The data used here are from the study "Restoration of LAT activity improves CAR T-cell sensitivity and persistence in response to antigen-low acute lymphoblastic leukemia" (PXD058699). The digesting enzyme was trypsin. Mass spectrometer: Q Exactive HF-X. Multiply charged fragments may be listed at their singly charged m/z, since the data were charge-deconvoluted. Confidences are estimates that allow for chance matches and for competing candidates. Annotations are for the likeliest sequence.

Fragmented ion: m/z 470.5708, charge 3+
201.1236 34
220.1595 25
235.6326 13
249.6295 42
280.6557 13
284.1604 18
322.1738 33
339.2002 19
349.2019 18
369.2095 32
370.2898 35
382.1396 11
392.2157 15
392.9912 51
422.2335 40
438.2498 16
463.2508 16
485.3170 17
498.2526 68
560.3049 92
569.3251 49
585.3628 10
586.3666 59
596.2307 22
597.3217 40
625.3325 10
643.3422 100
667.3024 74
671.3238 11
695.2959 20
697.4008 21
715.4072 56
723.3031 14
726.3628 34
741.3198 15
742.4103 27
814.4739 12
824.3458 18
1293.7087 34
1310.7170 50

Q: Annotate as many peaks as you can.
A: 370.29 (y3 +SK[+4.0251]K[+4.0251]), 485.32 (y4 +D), 586.37 (y5 +T), 715.41 (y6 +E), 814.47 (y7 +V), 596.23 (b4), 695.30 (b5 +V), 824.35 (b6 +E), 697.40 (y6-H2O), 349.20 (y6-H2O(2+)), 369.21 (b3-H3PO4), 498.25 (b4-H3PO4), 249.63 (b4-H3PO4(2+)), 597.32 (b5-H3PO4), 726.36 (b6-H3PO4), 667.30 (a5), 220.16 (internal SK[+4.0251])

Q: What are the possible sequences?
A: R[+6.0201]HS[+79.9663]EVETDSK[+4.0251]K[+4.0251]
Confidence in the match: 99%
Not ruled out: none found

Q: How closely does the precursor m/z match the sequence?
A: By calculation the m/z is 470.5704, which means an error of +0.8 ppm.

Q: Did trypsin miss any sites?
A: Count: 0.